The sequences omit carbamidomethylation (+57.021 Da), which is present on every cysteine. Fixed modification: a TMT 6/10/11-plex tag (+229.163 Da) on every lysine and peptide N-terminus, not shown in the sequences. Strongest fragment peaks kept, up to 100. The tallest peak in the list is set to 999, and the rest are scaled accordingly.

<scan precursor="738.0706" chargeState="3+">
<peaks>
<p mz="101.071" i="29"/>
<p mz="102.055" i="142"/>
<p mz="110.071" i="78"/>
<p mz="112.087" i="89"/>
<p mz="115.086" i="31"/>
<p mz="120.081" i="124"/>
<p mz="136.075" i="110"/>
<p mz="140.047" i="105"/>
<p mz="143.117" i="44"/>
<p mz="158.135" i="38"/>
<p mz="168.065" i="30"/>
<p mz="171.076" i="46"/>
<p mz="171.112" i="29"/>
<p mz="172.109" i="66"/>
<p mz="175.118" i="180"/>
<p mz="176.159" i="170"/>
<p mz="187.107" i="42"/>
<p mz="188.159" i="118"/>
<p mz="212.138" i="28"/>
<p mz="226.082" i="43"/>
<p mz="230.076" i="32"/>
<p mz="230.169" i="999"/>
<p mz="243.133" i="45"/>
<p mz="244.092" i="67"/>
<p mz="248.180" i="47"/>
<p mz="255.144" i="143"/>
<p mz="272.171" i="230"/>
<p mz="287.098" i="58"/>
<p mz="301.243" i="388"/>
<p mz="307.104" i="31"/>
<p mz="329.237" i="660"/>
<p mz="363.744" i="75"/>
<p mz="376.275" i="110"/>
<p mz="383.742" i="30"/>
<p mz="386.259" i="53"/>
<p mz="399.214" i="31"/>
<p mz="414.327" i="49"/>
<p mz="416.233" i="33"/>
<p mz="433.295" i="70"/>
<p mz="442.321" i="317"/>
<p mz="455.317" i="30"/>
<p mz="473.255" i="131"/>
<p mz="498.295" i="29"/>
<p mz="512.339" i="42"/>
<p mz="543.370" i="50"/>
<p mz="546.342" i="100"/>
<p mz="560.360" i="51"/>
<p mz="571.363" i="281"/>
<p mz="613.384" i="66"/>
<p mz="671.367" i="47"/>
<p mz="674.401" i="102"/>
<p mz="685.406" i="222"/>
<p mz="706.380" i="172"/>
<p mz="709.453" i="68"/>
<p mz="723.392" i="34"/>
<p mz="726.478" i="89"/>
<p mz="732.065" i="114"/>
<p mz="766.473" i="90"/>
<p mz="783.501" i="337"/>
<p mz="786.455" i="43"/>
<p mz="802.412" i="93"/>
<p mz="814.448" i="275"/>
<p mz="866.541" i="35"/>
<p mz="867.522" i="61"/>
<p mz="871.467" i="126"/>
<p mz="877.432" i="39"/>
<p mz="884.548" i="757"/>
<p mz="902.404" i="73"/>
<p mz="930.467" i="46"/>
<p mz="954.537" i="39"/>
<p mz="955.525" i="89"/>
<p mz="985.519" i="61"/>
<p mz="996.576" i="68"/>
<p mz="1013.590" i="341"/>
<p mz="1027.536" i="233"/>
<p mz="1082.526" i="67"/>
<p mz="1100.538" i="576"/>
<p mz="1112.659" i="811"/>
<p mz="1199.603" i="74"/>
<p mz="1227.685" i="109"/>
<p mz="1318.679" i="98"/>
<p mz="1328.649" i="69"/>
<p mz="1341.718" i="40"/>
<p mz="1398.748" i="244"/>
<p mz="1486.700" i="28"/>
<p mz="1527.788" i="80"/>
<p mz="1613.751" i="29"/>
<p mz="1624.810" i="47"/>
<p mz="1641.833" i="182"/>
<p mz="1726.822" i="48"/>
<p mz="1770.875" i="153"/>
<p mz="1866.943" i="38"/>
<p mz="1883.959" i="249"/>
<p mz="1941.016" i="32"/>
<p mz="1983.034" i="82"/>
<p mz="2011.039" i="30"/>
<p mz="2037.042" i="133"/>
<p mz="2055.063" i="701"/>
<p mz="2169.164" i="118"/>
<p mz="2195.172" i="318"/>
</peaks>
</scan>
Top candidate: VIENEGNDVETGPKPR
Certainty: 99%
Monoisotopic mass: 2211.1901 Da | Matched intensity: 69% | Cleavages seen: 14 of 15 | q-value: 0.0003 | Precursor neutral mass: 2211.190 Da
Interpreted peaks: imm(E) = 102.055, imm(R-NH3) = 112.087, y1 = 175.118, int. EN-H2O = 226.082, int. ND = 230.076, tag ion = 230.169, int. IE = 243.133, int. EN = 244.092, y2-NH3 = 255.144, y2 = 272.171, int. GND = 287.098, a1 = 301.243, b1 = 329.237, y4++ = 363.744, y5-NH3++ = 383.742, a2 = 414.327, b2 = 442.321, int. PK = 455.317, y7-H2O++ = 498.295, int. GPK = 512.339, a3 = 543.370, b3 = 571.363, int. TGPK = 613.384, y10++ = 671.367, b4 = 685.406, y4-NH3 = 709.453, y4 = 726.478, parent-H2O+++ = 732.065, y5-NH3 = 766.473, y5 = 783.501, a5 = 786.455, b5 = 814.448, y6-H2O = 866.541, y6-NH3 = 867.522, b6 = 871.467, y14-NH3++ = 877.432, y6 = 884.548, b7 = 985.519, y7 = 1013.590, b8-H2O = 1082.526, b8 = 1100.538, y8 = 1112.659, b9 = 1199.603, y9 = 1227.685, b10 = 1328.649, y10 = 1341.718, y11 = 1398.748, y12 = 1527.788, y13-NH3 = 1624.810, y13 = 1641.833, y14 = 1770.875, y15-NH3 = 1866.943, y15 = 1883.959, b14 = 1941.016

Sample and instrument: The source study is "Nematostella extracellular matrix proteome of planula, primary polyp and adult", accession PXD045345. Organism(s): Nematostella vectensis. Sample details: material: decellularized mesoglea (extracellular matrix). Enzyme: trypsin. The mass spectrometer was Q Exactive.